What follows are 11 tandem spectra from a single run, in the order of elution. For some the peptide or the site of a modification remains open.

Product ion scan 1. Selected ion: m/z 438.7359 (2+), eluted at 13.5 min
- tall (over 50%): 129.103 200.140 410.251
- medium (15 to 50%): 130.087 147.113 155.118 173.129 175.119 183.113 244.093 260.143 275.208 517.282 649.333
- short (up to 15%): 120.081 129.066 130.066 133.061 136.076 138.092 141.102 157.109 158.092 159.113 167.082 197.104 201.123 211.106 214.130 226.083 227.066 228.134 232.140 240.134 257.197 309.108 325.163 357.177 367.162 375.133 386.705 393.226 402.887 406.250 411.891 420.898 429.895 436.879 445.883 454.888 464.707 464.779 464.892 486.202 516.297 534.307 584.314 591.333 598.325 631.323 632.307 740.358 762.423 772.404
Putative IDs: {"NLDQMKK": "firm"}
Chemical formula: C36H65N11O12S | Mass error: +4.3 ppm | Intensity explained: 43%
What each peak is:
| m/z | ion |
|---|---|
| 129.103 | y1-H2O |
| 130.087 | y1-NH3 |
| 147.113 | y1 |
| 200.140 | a2 |
| 211.106 | b2-NH3 |
| 228.134 | b2 |
| 257.197 | y2-H2O |
| 275.208 | y2 |
| 357.177 | internal-LDQ |
| 375.133 | internal-DQM |
| 406.250 | y3 |
| 516.297 | y4-H2O |
| 517.282 | y4-NH3 |
| 534.307 | y4 |
| 631.323 | y5-H2O |
| 632.307 | y5-NH3 |
| 649.333 | y5 |
| 762.423 | y6 |

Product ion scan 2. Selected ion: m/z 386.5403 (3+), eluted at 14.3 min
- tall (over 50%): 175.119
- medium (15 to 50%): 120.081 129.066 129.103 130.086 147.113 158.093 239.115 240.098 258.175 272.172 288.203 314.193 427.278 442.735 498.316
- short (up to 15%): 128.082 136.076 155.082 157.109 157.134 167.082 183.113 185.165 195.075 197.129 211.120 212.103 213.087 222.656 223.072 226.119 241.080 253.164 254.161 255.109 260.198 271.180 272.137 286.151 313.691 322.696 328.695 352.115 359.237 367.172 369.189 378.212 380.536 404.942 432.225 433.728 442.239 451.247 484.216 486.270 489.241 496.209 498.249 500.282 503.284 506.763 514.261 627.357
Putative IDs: {"QQQEEALRR": "firm"}
Chemical formula: C46H80N18O17 | Mass error: +3.6 ppm | Intensity explained: 43%
What each peak is:
| m/z | ion |
|---|---|
| 157.109 | y1-H2O |
| 158.093 | y1-NH3 |
| 175.119 | y1 |
| 222.656 | y3²⁺ |
| 239.115 | b2-H2O |
| 240.098 | b2-NH3 |
| 258.175 | y4²⁺ |
| 313.691 | y5-H2O²⁺ |
| 314.193 | y2-NH3 |
| 322.696 | y5²⁺ |
| 367.172 | b3-H2O |
| 378.212 | y6-H2O²⁺ |
| 380.536 | p-H2O³⁺ |
| 427.278 | y3-NH3 |
| 442.239 | y7-H2O²⁺ |
| 442.735 | y7-NH3²⁺ |
| 451.247 | y7²⁺ |
| 498.316 | y4-NH3 |
| 506.763 | y8-NH3²⁺ |
| 627.357 | y5-NH3 |

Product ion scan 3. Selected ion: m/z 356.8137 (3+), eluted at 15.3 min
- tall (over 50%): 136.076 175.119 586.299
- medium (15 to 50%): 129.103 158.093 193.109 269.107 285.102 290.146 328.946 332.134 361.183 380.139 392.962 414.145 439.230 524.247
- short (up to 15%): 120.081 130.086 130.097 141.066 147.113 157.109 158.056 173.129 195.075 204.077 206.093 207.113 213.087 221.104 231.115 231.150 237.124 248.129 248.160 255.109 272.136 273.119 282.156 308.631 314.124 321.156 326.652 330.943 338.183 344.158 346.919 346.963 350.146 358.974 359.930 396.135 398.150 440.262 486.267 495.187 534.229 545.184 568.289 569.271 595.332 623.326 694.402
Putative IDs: {"HMEM(ox)YADR": "good", "HM(ox)EMYADR": "speculative"}
Localization is not certain.
Chemical formula: C43H65N13O15S2 | Mass error: +2.6 ppm | Intensity explained: 42%
What each peak is for the leading candidate:
| m/z | ion |
|---|---|
| 136.076 | imm(Y) |
| 157.109 | y1-H2O |
| 158.093 | y1-NH3 |
| 175.119 | y1 |
| 269.107 | b2 |
| 272.136 | y2-H2O |
| 273.119 | y2-NH3 |
| 290.146 | y2 |
| 344.158 | y3-NH3 |
| 361.183 | y3 |
| 380.139 | b3-H2O |
| 398.150 | b3 |
| 524.247 | y4 |
| 545.184 | b4 |

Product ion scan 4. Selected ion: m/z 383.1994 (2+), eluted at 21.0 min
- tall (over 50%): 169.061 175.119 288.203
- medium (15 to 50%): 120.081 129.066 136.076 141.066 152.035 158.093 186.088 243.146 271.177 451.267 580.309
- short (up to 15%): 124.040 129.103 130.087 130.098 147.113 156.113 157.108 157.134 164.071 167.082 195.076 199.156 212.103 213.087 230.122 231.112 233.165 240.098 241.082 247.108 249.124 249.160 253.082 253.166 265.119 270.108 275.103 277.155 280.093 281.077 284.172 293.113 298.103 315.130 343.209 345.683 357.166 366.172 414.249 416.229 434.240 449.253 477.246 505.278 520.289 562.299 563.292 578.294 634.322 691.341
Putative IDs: {"YVPSSGR": "tentative"}
What each peak is:
| m/z | ion |
|---|---|
| 136.076 | imm(Y) |
| 157.108 | y1-H2O |
| 158.093 | y1-NH3 |
| 175.119 | y1 |

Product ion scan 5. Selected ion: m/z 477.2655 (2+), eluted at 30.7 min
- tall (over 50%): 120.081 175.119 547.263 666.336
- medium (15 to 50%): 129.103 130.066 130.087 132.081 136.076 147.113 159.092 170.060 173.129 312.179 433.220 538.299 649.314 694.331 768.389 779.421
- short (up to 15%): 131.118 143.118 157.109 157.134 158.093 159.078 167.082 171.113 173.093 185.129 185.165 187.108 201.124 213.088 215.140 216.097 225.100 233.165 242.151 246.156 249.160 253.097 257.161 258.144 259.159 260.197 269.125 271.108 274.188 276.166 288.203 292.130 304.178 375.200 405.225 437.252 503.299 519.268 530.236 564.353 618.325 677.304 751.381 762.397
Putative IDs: {"RFENFIK": "firm"}
Chemical formula: C45H68N12O11 | Mass error: +3.6 ppm | Intensity explained: 48%
What each peak is:
| m/z | ion |
|---|---|
| 120.081 | imm(F) |
| 129.103 | y1-H2O |
| 130.087 | y1-NH3 |
| 147.113 | y1 |
| 260.197 | y2 |
| 304.178 | b2 |
| 375.200 | internal-NFI |
| 405.225 | a3 |
| 433.220 | b3 |
| 503.299 | y4-H2O |
| 519.268 | a4 |
| 530.236 | b4-NH3 |
| 547.263 | b4 |
| 666.336 | a5 |
| 677.304 | b5-NH3 |
| 694.331 | b5 |

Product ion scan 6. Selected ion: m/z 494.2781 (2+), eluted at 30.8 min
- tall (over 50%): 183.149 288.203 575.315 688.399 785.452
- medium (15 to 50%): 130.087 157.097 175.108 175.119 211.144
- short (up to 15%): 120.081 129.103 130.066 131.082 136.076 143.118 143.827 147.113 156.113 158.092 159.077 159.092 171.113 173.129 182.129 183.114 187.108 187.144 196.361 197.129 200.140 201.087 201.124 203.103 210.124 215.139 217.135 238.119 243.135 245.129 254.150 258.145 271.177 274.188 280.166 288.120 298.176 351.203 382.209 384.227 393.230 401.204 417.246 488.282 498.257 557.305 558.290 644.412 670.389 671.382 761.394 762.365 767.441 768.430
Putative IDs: {"TTPLSAEIR": "firm"}
Chemical formula: C42H74N12O15 | Mass error: +2.0 ppm | Intensity explained: 74%
What each peak is:
| m/z | ion |
|---|---|
| 131.082 | internal-SA-CO |
| 158.092 | y1-NH3 |
| 159.077 | internal-SA |
| 173.129 | internal-LS-CO |
| 175.108 | a2 |
| 175.119 | y1 |
| 183.114 | internal-LS-H2O |
| 183.149 | internal-PL-CO |
| 201.087 | internal-AE |
| 201.124 | internal-LS |
| 203.103 | b2 |
| 211.144 | internal-PL |
| 215.139 | internal-EI-CO |
| 243.135 | internal-EI |
| 271.177 | y2-NH3 |
| 280.166 | internal-PLS-H2O |
| 288.120 | internal-SAE |
| 288.203 | y2 |
| 298.176 | internal-PLS |
| 384.227 | y7-H2O²⁺ |
| 393.230 | y7²⁺ |
| 401.204 | internal-LSAE |
| 417.246 | y3 |
| 488.282 | y4 |
| 498.257 | internal-PLSAE |
| 557.305 | y5-H2O |
| 558.290 | y5-NH3 |
| 575.315 | y5 |
| 670.389 | y6-H2O |
| 688.399 | y6 |
| 767.441 | y7-H2O |
| 768.430 | y7-NH3 |
| 785.452 | y7 |

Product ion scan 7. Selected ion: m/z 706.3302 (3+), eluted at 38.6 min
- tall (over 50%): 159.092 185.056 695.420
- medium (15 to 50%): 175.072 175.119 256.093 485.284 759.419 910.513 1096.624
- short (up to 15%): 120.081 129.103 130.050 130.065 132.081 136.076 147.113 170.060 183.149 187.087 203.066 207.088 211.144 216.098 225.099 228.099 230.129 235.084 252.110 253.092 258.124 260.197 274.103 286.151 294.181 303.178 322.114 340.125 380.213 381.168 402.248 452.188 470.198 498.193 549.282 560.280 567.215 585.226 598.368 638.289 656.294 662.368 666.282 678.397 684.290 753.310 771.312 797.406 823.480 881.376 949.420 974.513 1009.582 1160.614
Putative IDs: {"DSAWGTSDHSVSQPIM(ox)VQR": "firm"}
Chemical formula: C88H137N27O32S | Mass error: +2.1 ppm | Intensity explained: 69%
What each peak is:
| m/z | ion |
|---|---|
| 159.092 | imm(W) |
| 175.072 | a2 |
| 175.119 | y1 |
| 183.149 | internal-PI-CO |
| 185.056 | b2-H2O |
| 203.066 | b2 |
| 207.088 | internal-HS-H2O |
| 211.144 | internal-PI |
| 216.098 | internal-SQ |
| 225.099 | internal-HS |
| 230.129 | internal-AW-CO |
| 253.092 | internal-DH |
| 256.093 | b3-H2O |
| 258.124 | internal-AW |
| 274.103 | b3 |
| 286.151 | y2-NH3 |
| 303.178 | y2 |
| 322.114 | internal-SDH-H2O |
| 340.125 | internal-SDH |
| 380.213 | y6²⁺ |
| 402.248 | y3 |
| 485.284 | y4-CH4SO |
| 549.282 | y4 |
| 598.368 | y5-CH4SO |
| 662.368 | y5 |
| 695.420 | y6-CH4SO |
| 759.419 | y6 |
| 823.480 | y7-CH4SO |
| 910.513 | y8-CH4SO |
| 974.513 | y8 |
| 1009.582 | y9-CH4SO |
| 1160.614 | y10 |

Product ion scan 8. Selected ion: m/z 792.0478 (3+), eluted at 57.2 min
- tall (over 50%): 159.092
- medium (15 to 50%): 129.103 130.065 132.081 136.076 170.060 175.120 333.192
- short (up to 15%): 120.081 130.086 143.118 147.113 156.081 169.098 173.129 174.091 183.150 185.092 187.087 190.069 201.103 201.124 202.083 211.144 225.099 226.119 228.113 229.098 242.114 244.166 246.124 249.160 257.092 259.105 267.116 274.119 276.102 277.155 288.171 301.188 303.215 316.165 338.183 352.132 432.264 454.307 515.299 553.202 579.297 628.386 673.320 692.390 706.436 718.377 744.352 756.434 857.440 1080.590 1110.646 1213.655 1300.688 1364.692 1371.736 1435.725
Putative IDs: {"WSNSGMYLASGGDDKLIM(ox)VWK": "good"}
Chemical formula: C106H160N26O32S2 | Mass error: +3.5 ppm | Intensity explained: 50%
What each peak is:
| m/z | ion |
|---|---|
| 129.103 | y1-H2O |
| 130.086 | y1-NH3 |
| 136.076 | imm(Y) |
| 147.113 | y1 |
| 159.092 | imm(W) |
| 202.083 | internal-SGG |
| 246.124 | a2 |
| 259.105 | internal-NSG |
| 274.119 | b2 |
| 276.102 | internal-SGM |
| 316.165 | y2-NH3 |
| 333.192 | y2 |
| 338.183 | y5-NH3²⁺ |
| 352.132 | internal-GMY |
| 432.264 | y3 |
| 515.299 | y4-CH4SO |
| 579.297 | y4 |
| 628.386 | y5-CH4SO |
| 1213.655 | y11-CH4SO |
| 1300.688 | y12-CH4SO |
| 1364.692 | y12 |
| 1371.736 | y13-CH4SO |
| 1435.725 | y13 |

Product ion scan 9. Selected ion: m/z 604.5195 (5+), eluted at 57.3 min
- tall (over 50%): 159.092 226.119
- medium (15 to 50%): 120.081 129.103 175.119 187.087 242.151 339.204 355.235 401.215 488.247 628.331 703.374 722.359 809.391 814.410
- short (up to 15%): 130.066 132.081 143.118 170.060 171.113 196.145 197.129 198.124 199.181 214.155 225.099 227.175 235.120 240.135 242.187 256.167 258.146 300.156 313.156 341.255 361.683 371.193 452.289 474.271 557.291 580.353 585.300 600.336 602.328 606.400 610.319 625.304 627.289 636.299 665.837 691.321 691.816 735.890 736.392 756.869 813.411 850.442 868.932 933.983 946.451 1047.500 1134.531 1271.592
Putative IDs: {"KEGLEAWPQLLQLLQHSTHSPHSPER": "firm"}
Chemical formula: C134H208N40O40 | Mass error: +4.6 ppm | Intensity explained: 77%
What each peak is:
| m/z | ion |
|---|---|
| 143.118 | internal-GL-CO |
| 159.092 | imm(W) |
| 171.113 | internal-GL |
| 175.119 | y1 |
| 198.124 | internal-PQ-CO |
| 199.181 | internal-LL-CO |
| 214.155 | internal-QL-CO |
| 225.099 | internal-HS |
| 226.119 | internal-PQ |
| 227.175 | internal-LL |
| 235.120 | internal-PH |
| 240.135 | b2-H2O |
| 242.151 | internal-QL |
| 258.146 | b2 |
| 300.156 | internal-EGL |
| 313.156 | y5²⁺ |
| 339.204 | internal-PQL |
| 355.235 | internal-QLL |
| 361.683 | y6²⁺ |
| 371.193 | internal-GLEA |
| 401.215 | y3 |
| 452.289 | internal-PQLL |
| 488.247 | y4 |
| 557.291 | b5 |
| 585.300 | y15³⁺ |
| 600.336 | a6 |
| 610.319 | b6-H2O |
| 625.304 | y5 |
| 627.289 | y11-H2O²⁺ |
| 628.331 | b6 |
| 636.299 | y11²⁺ |
| 691.321 | y12-H2O²⁺ |
| 691.816 | y12-NH3²⁺ |
| 703.374 | y18³⁺ |
| 722.359 | y6 |
| 756.869 | y13²⁺ |
| 809.391 | y7 |
| 813.411 | y14²⁺ |
| 814.410 | b7 |
| 868.932 | y15-NH3²⁺ |
| 933.983 | y16²⁺ |
| 946.451 | y8 |
| 1047.500 | y9 |
| 1134.531 | y10 |
| 1271.592 | y11 |
Probable co-eluting peptide: LKVPPAINQFTQALDR [z=3] - b2 242.187, b3 341.255, y4 474.271, y5 602.328, b6 606.400, y7 850.442

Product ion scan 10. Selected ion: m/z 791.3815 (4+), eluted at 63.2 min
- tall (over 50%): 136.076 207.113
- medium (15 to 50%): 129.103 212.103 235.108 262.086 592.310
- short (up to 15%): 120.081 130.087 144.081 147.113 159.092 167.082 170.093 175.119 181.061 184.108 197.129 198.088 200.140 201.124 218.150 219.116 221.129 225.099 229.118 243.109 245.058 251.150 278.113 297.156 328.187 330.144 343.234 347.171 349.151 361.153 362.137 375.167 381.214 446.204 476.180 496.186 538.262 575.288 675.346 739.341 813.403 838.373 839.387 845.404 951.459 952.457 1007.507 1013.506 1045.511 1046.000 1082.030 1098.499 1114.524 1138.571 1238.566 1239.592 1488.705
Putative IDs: {"AYNM(ox)VDIIHSVVDEREFFEIM(ox)PNYAK": "good"}
Chemical formula: C142H212N34O44S2 | Mass error: +4.1 ppm | Intensity explained: 76%
What each peak is:
| m/z | ion |
|---|---|
| 120.081 | imm(F) |
| 129.103 | y1-H2O |
| 130.087 | y1-NH3 |
| 136.076 | imm(Y) |
| 147.113 | y1 |
| 184.108 | internal-PN-CO |
| 200.140 | y2-H2O |
| 201.124 | y2-NH3 |
| 207.113 | a2 |
| 212.103 | internal-PN |
| 218.150 | y2 |
| 225.099 | internal-HS |
| 229.118 | internal-DI |
| 235.108 | b2 |
| 251.150 | internal-IH |
| 262.086 | internal-NM(ox) |
| 278.113 | internal-YN |
| 328.187 | internal-VDI |
| 349.151 | b3 |
| 361.153 | internal-NM(ox)V |
| 362.137 | internal-M(ox)VD |
| 375.167 | internal-PNY |
| 381.214 | y3 |
| 446.204 | internal-PNYA |
| 476.180 | internal-NM(ox)VD |
| 496.186 | b4 |
| 575.288 | y5-NH3 |
| 592.310 | y5 |
| 675.346 | y6-CH4SO |
| 739.341 | y6 |
| 813.403 | y13-CH4SO²⁺ |
| 845.404 | y13²⁺ |
| 952.457 | y15²⁺ |

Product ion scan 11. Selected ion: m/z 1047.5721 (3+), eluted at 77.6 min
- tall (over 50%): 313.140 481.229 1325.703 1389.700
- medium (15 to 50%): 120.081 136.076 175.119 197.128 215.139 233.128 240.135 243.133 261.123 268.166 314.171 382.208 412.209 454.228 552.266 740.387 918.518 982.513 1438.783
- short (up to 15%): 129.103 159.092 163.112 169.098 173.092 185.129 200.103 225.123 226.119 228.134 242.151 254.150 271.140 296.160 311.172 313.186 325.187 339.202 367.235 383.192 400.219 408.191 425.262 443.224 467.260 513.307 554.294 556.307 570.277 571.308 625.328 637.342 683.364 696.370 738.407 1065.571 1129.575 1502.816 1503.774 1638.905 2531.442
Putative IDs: {"ELAVSALGAIATAAQASLLPYFPAIM(ox)EHLR": "good"}
Chemical formula: C143H230N36O41S | Mass error: +6.5 ppm | Intensity explained: 45%
What each peak is:
| m/z | ion |
|---|---|
| 120.081 | imm(F) |
| 136.076 | imm(Y) |
| 175.119 | y1 |
| 215.139 | a2 |
| 225.123 | b2-H2O |
| 242.151 | internal-ALG |
| 243.133 | b2 |
| 271.140 | internal-AAQ |
| 296.160 | b3-H2O |
| 313.186 | internal-ALGA |
| 314.171 | b3 |
| 400.219 | internal-QASL |
| 408.191 | internal-PYF |
| 425.262 | y3 |
| 571.308 | b6 |
| 637.342 | y5-CH4SO |
| 918.518 | y8-CH4SO |
| 982.513 | y8 |
| 1129.575 | y9 |
| 1325.703 | y11-CH4SO |
| 1389.700 | y11 |
| 1438.783 | b16 |
| 1638.905 | b18 |

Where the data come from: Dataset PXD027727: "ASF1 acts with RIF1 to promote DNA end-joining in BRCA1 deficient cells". Species of origin: Homo sapiens. Sample details: strain: HEK293T; material: cells; genotype: overexpression of SFB-tagged ASF1A; treatment: bait: SFB-ASF1A; extract: tandem affinity purification. The proteins underwent trypsin digestion. MS instrument: Q Exactive HF | fragmentation: HCD.